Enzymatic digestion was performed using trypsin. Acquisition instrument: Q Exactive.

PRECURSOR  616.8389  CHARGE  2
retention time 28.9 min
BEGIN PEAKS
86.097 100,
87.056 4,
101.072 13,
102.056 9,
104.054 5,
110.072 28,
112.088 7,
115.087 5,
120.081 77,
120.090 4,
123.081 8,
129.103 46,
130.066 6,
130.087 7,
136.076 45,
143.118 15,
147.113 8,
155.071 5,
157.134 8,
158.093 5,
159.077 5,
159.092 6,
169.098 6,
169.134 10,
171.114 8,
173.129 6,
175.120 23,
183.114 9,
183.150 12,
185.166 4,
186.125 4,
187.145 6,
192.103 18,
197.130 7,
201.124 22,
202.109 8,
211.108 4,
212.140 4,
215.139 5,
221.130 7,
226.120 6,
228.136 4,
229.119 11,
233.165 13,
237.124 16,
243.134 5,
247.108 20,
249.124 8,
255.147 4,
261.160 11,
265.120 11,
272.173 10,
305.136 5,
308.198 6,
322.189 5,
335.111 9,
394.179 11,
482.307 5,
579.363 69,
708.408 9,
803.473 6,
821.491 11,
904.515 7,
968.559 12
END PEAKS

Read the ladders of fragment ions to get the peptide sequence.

For the precursor at m/z 616.8389 in charge state 2+, the neutral mass is 1231.663 Da.

y ions read from the C-terminal end; the starting point is water plus a proton (19.018):
y1 175.120: +156.102 = R
y2 272.173: +97.053 = P
y4 482.307: +210.134 = a mass that would fit L/I + P
y5 579.363: +97.056 = P
y6 708.408: +129.045 = E
y7 821.491: +113.083 = L/I
y8 968.559: +147.068 = F
Last y ion to whole peptide (MH+): 264.11 = a mass that would fit T + Y

Sequence with mass gaps: (264.11 Da)FLEP(210.134 Da)PR. I and L are not distinguished.

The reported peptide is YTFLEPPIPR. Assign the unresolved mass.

264.11 = YT (calculated 264.111)
210.134 = PI (calculated 210.137)
The whole peptide comes to 1231.660 Da, against 1231.663 measured.

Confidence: 99%
Fragment assignments: 86.097 imm(L/I), 102.056 imm(E), 112.088 imm(R-NH3), 120.081 imm(F), 136.076 imm(Y), 158.093 y1-NH3, 175.120 y1, 215.139 LE-CO internal, 221.130 TF-CO internal, 233.165 FL-CO internal, 237.124 a2, 243.134 LE internal, 247.108 b2-H2O, 249.124 TF internal, 255.147 y2-NH3, 261.160 FL internal, 265.120 b2, 272.173 y2, 308.198 PPI internal, 394.179 b3-H2O, 482.307 y4, 579.363 y5, 708.408 y6, 803.473 y7-H2O, 821.491 y7, 968.559 y8